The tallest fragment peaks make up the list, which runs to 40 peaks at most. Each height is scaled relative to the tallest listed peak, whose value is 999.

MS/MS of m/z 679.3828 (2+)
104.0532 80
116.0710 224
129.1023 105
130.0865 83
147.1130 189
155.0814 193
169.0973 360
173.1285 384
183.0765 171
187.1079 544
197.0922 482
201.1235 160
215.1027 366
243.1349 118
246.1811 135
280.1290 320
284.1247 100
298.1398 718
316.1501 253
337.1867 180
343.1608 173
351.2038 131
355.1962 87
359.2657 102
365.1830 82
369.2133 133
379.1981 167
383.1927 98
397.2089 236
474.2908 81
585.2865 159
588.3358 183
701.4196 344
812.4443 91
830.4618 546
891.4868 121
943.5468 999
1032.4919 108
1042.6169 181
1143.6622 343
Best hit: E(+14.02)ATVLELNDLVK [0.90]
Calculated monoisotopic mass: 1356.7500 Da
Precursor mass error: +0.7 ppm
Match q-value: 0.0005
Protein: Large ribosomal subunit protein bL12 (rplL, P02394)
Protein's organism: Bacillus subtilis
Measured neutral mass: 1356.751 Da
Order not fixed by the main ion series: E1-A2
Fragment ions: y1 (147.11); y2 (246.18); y3 (359.27); y4 (474.29); y5 (588.34); y6 (701.42); y7 (830.46); y8 (943.55); y9 (1042.62); y10 (1143.66); b2 (215.10); b3 (316.15); y1-18 (129.10); y1-17 (130.09); y7-18 (812.44); b2-18 (197.09); b3-18 (298.14); b4-18 (397.21); a1 (116.07); a2 (187.11); int(TV-28) (173.13); int(TV) (201.12); int(LE) (243.13); int(LND) (343.16)

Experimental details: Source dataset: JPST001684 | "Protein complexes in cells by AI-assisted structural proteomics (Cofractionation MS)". Organism: Bacillus subtilis subsp. subtilis str. 168. Recorded for this sample: strain: 168. Protease used: trypsin. Acquisition was done on Q Exactive.